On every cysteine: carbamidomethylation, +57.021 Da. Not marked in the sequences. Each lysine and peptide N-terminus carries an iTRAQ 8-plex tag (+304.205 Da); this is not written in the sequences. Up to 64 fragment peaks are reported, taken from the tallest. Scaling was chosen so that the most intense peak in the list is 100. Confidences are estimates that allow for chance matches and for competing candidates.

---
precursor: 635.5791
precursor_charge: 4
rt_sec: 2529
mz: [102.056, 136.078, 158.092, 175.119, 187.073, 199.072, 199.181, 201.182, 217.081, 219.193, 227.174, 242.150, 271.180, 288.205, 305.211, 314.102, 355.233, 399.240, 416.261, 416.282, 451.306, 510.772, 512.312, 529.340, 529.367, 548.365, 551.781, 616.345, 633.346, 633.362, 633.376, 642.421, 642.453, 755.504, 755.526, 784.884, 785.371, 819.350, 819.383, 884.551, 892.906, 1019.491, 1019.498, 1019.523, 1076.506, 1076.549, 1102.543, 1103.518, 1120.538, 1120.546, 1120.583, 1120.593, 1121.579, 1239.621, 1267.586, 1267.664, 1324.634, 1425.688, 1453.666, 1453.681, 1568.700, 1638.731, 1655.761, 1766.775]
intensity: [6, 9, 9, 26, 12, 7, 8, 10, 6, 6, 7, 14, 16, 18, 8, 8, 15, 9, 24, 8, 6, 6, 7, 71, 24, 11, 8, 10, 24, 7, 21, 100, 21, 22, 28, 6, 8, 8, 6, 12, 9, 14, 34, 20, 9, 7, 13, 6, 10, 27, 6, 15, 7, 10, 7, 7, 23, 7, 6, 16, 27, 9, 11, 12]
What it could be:
#1 GRDPSSDTFGEDSELLLQIR, 99%
Modifications: only the fixed ones | Calculated mass: 2538.2869 Da | Error: +0.2 ppm | Intensity explained: 64% | Bonds covered: 13 of 19 | Source protein: SUMO-activating enzyme subunit 1 (SAE1, A0ABI8AEC6) | Protein positions: 254-273 | Organism: Felis catus | Neutral mass: 2538.287 Da
What each peak is: 642.421 -> y5 | 529.340 -> y4 | 1019.498 -> b7 | 1120.546 -> b8 | 1568.700 -> b12 | 175.119 -> y1 | 416.261 -> y3 | 1324.634 -> b10 | 755.504 -> y6 | 288.205 -> y2 | 271.180 -> y2-NH3 | 1453.681 -> b11 | 355.233 -> int LLQ | 242.150 -> int LQ | 1102.543 -> b8-H2O | 884.551 -> y7 | 1766.775 -> b14-H2O | 1655.761 -> b13 | 616.345 -> b3-NH3 | 892.906 -> b14++ | 158.092 -> y1-NH3 | 1638.731 -> b13-NH3 | 399.240 -> y3-NH3 | 199.181 -> int LL-CO | 551.781 -> b8-H2O++ | 305.211 -> cleaved tag | 227.174 -> int LL | 199.072 -> int DT-H2O | 512.312 -> y4-NH3 | 633.362 -> b3 | 1425.688 -> a11 | 1103.518 -> b8-NH3 | 217.081 -> int DT | 819.383 -> b13-H2O++

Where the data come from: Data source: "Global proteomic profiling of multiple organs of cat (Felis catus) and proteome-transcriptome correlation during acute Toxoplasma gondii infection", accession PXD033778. Sample from Felis catus. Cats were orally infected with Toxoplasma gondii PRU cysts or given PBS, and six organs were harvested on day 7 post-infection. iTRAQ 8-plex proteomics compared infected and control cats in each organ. Sample conditions: time: 7 days post-infection. The enzyme used for digestion was trypsin. Acquired on TripleTOF 5600.